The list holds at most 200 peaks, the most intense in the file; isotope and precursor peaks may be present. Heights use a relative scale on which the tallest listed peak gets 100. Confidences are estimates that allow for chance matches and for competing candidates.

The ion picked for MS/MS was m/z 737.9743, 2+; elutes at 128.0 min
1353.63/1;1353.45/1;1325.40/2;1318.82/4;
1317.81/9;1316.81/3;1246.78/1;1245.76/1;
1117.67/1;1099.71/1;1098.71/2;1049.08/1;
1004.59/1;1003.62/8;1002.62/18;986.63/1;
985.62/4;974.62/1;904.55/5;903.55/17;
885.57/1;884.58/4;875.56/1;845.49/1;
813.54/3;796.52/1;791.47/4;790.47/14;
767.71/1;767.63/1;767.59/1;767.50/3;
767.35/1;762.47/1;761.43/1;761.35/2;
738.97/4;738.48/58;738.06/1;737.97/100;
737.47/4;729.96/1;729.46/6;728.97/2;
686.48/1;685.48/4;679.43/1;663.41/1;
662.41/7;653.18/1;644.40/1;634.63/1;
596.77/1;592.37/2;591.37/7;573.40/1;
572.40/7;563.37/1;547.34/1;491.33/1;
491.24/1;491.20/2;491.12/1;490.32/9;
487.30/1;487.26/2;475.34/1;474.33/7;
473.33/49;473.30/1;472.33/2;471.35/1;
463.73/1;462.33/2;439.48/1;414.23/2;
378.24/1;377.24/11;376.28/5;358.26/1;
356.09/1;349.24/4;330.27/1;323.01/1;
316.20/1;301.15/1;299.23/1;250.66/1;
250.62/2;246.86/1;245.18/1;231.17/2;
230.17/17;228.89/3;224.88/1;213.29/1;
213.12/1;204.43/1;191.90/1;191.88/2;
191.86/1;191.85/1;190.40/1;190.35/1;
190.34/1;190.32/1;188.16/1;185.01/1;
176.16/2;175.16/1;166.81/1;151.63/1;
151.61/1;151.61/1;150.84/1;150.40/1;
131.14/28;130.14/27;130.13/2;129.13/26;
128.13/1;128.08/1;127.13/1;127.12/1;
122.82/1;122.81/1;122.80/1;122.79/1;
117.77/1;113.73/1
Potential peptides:
1. [TMT6plex]-FLTAQLVPK[TMT6plex] (confidence 0.99)
Mods: a TMT 6/10/11-plex tag on the N-terminus and a TMT 6/10/11-plex tag on K9
Mass error: +1.1 ppm
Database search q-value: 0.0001
Protein's organism: Lacticaseibacillus rhamnosus
Fragment assignments: precursor++ at 737.97, precursor++ isotope at 738.48, y(2) at 473.33, reporter at 131.14, reporter at 130.14, reporter at 129.13, b(7) at 1002.62, b(6) at 903.55, intact tag at 230.17, b(5) at 790.47, b(1) at 377.24, b(2) at 490.32, b(7) isotope at 1003.62, y(2) isotope at 474.33, b(4) at 662.41, y(3) at 572.40, b(3) at 591.37, precursor-NH3++ at 729.46, b(6) isotope at 904.55, y(1) at 376.28, b(5) isotope at 791.47, y(4) at 685.48, precursor++ 2nd isotope at 738.97, y(7) at 985.62, y(6) at 884.58, a(1) at 349.24, y(5) at 813.54, int LTAQ at 414.23, y(8) at 1098.71, a(2) at 462.33, intact tag isotope at 231.17, b(3) isotope at 592.37, reporter at 130.13, precursor-H2O++ at 728.97, a(7) at 974.62, b(1) isotope at 378.24, y(1)-H2O at 358.26, a(5) at 762.47, b(4) isotope at 663.41, b(4)-H2O at 644.40, y(3) isotope at 573.40, precursor-NH3++ isotope at 729.96, int TAQ at 301.15, a(3) at 563.37, y(8) isotope at 1099.71, y(5)-NH3 at 796.52, y(4) isotope at 686.48, reporter at 127.13, reporter at 128.13, reporter at 127.12

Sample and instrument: The sample analysed here came from Lacticaseibacillus rhamnosus. Digestion protease: trypsin. Which fragmentation method? HCD.